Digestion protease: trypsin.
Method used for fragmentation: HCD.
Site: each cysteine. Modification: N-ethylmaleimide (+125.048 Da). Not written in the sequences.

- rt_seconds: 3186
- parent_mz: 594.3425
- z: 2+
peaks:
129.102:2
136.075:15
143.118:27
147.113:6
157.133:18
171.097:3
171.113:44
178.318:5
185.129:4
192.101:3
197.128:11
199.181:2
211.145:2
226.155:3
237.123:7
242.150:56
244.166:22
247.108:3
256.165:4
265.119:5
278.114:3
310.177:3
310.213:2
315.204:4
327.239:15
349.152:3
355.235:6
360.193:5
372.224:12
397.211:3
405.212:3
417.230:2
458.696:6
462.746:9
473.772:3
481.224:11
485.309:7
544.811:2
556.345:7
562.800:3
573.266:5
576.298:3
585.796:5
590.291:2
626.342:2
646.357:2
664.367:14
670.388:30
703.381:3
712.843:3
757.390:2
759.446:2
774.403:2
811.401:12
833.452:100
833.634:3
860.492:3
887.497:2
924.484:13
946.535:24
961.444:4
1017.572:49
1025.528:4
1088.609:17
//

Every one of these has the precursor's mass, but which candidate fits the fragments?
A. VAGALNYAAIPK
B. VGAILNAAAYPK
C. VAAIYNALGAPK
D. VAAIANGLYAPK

(C)
Per candidate, the matched b and y ions number 6 for A, 4 for B, 18 for C and 13 for D.

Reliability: 99%
Explained peaks:
147.113 → y1
244.166 → y2
315.204 → y3
372.224 → y4
485.309 → y5
556.345 → y6
670.388 → y7
833.452 → y8
417.230 → y8^2+
946.535 → y9
473.772 → y9^2+
1017.572 → y10
1088.609 → y11
544.811 → y11^2+
171.113 → b2
242.150 → b3
355.235 → b4
703.381 → b7
129.102 → y1-18
226.155 → y2-18
143.118 → a2
327.239 → a4
157.133 → int(AI-28)
185.129 → int(AI)
256.165 → int(AAI)
278.114 → int(YN)
349.152 → int(YNA)
136.075 → imm. Y